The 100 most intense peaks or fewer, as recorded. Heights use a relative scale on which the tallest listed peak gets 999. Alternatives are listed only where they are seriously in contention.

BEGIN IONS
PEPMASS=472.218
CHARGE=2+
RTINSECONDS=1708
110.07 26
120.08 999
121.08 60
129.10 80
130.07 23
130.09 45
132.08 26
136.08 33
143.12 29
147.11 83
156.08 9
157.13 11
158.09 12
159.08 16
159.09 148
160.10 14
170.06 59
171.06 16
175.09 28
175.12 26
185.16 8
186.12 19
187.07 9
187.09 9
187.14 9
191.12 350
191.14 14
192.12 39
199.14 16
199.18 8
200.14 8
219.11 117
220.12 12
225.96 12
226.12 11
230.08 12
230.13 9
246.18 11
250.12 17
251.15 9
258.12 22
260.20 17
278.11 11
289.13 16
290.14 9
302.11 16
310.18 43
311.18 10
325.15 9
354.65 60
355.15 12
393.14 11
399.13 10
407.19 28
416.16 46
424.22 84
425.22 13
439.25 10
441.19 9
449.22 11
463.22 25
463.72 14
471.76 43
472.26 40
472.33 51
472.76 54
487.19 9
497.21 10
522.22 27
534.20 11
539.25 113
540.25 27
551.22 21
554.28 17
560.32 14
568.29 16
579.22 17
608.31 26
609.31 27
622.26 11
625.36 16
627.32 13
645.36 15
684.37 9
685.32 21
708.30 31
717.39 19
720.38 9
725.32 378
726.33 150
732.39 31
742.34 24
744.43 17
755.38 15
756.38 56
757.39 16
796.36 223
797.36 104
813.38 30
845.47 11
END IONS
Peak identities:
147.11,y1
310.18,y2
424.22,y3
539.25,y4
725.32,y5
796.36,y6
219.11,b2
129.10,y1-H2O
130.09,y1-NH3
407.19,y3-NH3
522.22,y4-NH3
708.30,y5-NH3
354.65,y5-NH3++
191.12,a2
230.08,int. DN
230.13,int. AW-CO
250.12,int. NY-CO
258.12,int. AW
278.11,int. NY
302.11,int. WD
393.14,int. DNY
416.16,int. WDN
579.22,int. WDNY
120.08,imm(F)
136.08,imm(Y)
159.09,imm(W)
121.08,imm(F) 13C
160.10,imm(W) 13C
192.12,a2 13C
220.12,b2 13C
311.18,y2 13C
355.15,y5-NH3++ 13C
425.22,y3 13C
540.25,y4 13C
726.33,y5 13C
797.36,y6 13C
Sequences that fit:
  FAWDNYK (almost certain, 99%)
Modifications: none
Formula: C46H58N10O12
Calculated monoisotopic mass: 942.4236 Da
Share of listed intensity explained: 74%
Bond coverage: 6 of 6
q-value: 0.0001
Neutral mass: 942.421 Da
Residues the ladder does not order: none

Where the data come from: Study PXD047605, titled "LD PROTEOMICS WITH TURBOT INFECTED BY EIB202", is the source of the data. The sample was sourced from Scophthalmus maximus. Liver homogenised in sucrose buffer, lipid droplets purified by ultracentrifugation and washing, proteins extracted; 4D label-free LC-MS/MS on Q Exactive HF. Sample conditions: material: liver lipid droplets; time: 48 hours post-injection; treatment: PBS injection (control). Protein cleavage by trypsin. Recorded with HCD fragmentation (instrument: Q Exactive HF).